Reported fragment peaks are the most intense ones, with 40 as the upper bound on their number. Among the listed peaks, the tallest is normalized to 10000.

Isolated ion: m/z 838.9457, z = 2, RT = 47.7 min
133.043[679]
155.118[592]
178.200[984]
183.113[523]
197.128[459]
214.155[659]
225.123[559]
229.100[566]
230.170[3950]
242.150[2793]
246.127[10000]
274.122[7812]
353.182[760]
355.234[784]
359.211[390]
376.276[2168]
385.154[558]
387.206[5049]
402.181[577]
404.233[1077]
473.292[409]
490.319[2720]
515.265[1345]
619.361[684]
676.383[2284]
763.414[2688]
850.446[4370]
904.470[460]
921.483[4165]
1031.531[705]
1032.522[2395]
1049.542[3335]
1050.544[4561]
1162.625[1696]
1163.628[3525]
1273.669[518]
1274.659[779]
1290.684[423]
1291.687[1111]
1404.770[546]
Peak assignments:
376.276 → y_1 +K[+229.1629]
490.319 → y_2 +N
619.361 → y_3 +E
676.383 → y_4 +G
763.414 → y_5 +S
850.446 → y_6 +S
921.483 → y_7 +A
1049.542 → y_8 +Q
1162.625 → y_9 +I
1290.684 → y_10 +Q
274.122 → b_2 +C[+57.0215]L
387.206 → b_3 +L
515.265 → b_4 +Q
473.292 → y_2-NH3
1031.531 → y_8-H2O
1032.522 → y_8-NH3
1273.669 → y_10-NH3
133.043 → a_1
246.127 → a_2
359.211 → a_3
214.155 → internal LQ-CO
242.150 → internal LQ
355.234 → internal LLQ
230.170 → intact tag
Best candidate: C[+57.0215]LLQIQASSGENK[+229.1629]
Estimated probability: 99%
PTMs: carbamidomethylation on C1 and a TMT 6/10/11-plex tag on K13
Elemental formula: C67[13C]4H122N19[15N]O24S
Monoisotopic mass: 1675.8766 Da
Precursor mass error: +0.1 ppm
Organism: Mus musculus
Measured neutral mass: 1675.877 Da

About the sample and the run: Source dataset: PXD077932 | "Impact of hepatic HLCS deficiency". Sample organism: Mus musculus. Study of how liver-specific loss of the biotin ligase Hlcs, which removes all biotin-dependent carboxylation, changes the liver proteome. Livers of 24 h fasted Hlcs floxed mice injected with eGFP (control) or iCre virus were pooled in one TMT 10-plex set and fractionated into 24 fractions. Sample details: run type: fraction series; material: liver; genotype: Hlcs floxed; time: 24 h fasted; tmt mix: eGFP-injected control and iCre-injected Hlcs liver knockout; fraction: 16. Digestion: trypsin. Fragmentation by HCD; spectra measured on Orbitrap Fusion Lumos.